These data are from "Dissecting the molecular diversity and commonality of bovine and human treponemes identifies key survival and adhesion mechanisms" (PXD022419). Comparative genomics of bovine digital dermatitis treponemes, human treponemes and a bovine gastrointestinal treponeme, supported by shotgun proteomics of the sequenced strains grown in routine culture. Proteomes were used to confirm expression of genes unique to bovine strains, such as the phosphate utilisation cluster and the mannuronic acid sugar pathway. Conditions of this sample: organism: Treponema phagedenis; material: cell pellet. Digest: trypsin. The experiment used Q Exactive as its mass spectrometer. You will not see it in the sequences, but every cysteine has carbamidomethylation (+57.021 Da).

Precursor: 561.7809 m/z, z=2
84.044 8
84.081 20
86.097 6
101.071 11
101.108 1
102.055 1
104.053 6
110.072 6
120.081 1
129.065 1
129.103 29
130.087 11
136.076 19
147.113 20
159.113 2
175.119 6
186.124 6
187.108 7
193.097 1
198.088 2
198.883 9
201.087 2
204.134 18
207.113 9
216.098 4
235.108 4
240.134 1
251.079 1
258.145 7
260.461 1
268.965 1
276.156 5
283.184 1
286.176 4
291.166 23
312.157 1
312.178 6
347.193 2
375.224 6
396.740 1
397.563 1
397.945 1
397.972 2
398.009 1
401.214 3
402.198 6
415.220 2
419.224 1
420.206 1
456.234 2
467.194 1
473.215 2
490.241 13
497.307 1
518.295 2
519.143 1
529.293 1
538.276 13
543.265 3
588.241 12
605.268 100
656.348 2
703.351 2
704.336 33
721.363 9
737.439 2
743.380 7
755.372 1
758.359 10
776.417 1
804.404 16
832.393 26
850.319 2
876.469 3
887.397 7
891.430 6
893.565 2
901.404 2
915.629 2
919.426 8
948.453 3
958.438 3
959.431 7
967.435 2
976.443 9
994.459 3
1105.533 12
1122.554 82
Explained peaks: [(147.113, "y1 +K"), (204.134, "y2 +G"), (291.166, "y3 +S"), (419.224, "y4 +Q"), (518.295, "y5 +V"), (490.241, "b4"), (605.268, "b5 +D"), (704.336, "b6 +V"), (832.393, "b7 +Q"), (919.426, "b8 +S"), (976.443, "b9 +G"), (129.103, "y1-H2O"), (130.087, "y1-NH3"), (186.124, "y2-H2O"), (187.108, "y2-NH3"), (401.214, "y4-H2O"), (402.198, "y4-NH3"), (473.215, "b4-NH3"), (588.241, "b5-NH3"), (958.438, "b9-H2O"), (959.431, "b9-NH3"), (804.404, "a7"), (891.430, "a8"), (948.453, "a9"), (1122.554, "precursor"), (198.088, "internal-QS-H2O"), (216.098, "internal-QS"), (84.044, "imm. Q-NH3"), (84.081, "imm. K-NH3"), (101.071, "imm. Q"), (101.108, "imm. K"), (120.081, "imm. F")]
Assignment: RFADDVQSGK
Confidence: 99%
Modified residues: none
Molecular formula: C47H75N15O17
Theoretical neutral mass: 1121.5465 Da
Bonds covered: 6 of 9
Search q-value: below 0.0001
Source protein: Glucose-6-phosphate isomerase (pgi, A0A0B7H033)
Precursor neutral mass: 1121.547 Da